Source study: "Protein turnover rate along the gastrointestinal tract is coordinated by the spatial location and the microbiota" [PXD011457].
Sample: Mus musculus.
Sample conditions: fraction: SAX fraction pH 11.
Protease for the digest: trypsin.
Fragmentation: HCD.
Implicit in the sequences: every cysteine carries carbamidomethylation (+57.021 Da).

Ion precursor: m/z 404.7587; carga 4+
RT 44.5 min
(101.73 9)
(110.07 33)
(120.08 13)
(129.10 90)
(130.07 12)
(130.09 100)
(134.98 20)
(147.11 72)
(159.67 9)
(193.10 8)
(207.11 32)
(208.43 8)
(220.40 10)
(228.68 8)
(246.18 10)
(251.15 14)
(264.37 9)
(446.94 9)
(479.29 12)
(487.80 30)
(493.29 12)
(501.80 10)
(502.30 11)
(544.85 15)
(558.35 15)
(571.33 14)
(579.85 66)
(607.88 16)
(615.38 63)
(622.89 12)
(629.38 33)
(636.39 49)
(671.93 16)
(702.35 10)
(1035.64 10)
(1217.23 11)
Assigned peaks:
147.11 → y1
246.18 → y2
251.15 → b2
501.80 → b9(2+)
558.35 → b10(2+)
607.88 → b11(2+)
636.39 → b12(2+)
129.10 → y1-18
130.09 → y1-17
493.29 → b9-17(2+)
110.07 → imm. H
502.30 → b9(2+)+i
Proposed sequence: LHGRTLRPALVGVVK
Estimated probability: 99%
Modifications: none
Monoisotopic mass: 1615.0046 Da
Error: +0.7 ppm
Share of listed intensity explained: 50%
Source protein: GrpE protein homolog 1, mitochondrial (Grpel1, Q99LP6)
Location: 201-215
Protein's organism: Mus musculus